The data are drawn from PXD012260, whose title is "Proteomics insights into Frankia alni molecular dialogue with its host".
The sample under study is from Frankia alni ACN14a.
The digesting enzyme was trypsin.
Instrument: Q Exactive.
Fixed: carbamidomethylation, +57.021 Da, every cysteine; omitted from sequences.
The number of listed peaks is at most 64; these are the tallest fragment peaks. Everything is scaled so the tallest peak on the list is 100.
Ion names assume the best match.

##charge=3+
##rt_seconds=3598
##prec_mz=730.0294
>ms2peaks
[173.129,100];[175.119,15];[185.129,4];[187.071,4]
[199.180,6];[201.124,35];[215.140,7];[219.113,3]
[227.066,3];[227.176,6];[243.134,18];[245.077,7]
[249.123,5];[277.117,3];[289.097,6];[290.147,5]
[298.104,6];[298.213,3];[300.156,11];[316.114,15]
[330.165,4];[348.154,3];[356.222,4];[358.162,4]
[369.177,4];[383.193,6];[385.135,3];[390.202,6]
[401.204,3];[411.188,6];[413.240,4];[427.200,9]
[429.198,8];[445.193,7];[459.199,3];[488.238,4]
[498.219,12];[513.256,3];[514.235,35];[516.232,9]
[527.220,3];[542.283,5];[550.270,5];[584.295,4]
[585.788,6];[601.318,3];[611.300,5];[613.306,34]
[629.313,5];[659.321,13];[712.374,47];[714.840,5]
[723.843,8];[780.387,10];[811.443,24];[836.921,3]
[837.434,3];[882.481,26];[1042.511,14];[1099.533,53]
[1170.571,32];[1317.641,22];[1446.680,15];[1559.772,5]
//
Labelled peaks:
- 173.129: a2
- 1099.533: y10
- 712.374: y6
- 514.235: y4
- 201.124: b2
- 613.306: y5
- 1170.571: y11
- 882.481: y8
- 811.443: y7
- 1317.641: y12
- 243.134: int. LE
- 175.119: y1
- 1446.680: y13
- 316.114: int. EDA
- 1042.511: y9
- 659.321: y12²⁺
- 498.219: b5-H2O
- 300.156: int. DAL
- 780.387: y14²⁺
- 516.232: b5
- 429.198: int. LEDA
- 723.843: y13²⁺
- 245.077: int. ED
- 215.140: int. LE-CO
- 445.193: b4
- 585.788: y11²⁺
- 390.202: int. LEF
- 227.176: int. LL
- 289.097: int. AGC
- 298.104: int. EDA-H2O
- 199.180: int. LL-CO
- 290.147: y2
- 550.270: y10²⁺
- 714.840: y13-H2O²⁺
- 249.123: int. EF-CO
- 1559.772: y14
- 611.300: b6-H2O
- 629.313: b6
- 358.162: int. LED
- 185.129: int. AL
- 187.071: int. DA
- 488.238: a5
- 413.240: int. DALL
- 330.165: b3
- 227.066: int. ED-H2O
- 836.921: y15²⁺
- 277.117: int. EF
- 219.113: int. FA
- 298.213: int. ALL
- 348.154: int. EFA
- 601.318: a6
Assignment: SLEDALLEFAGCAVVVSHDR
Posterior probability: 99%
PTMs: only the fixed ones
Molecular formula: C94H150N26O32S
Monoisotopic mass: 2187.0630 Da
Mass error: +1.5 ppm
Explained intensity: 93%
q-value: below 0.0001
Protein's organism: Frankia alni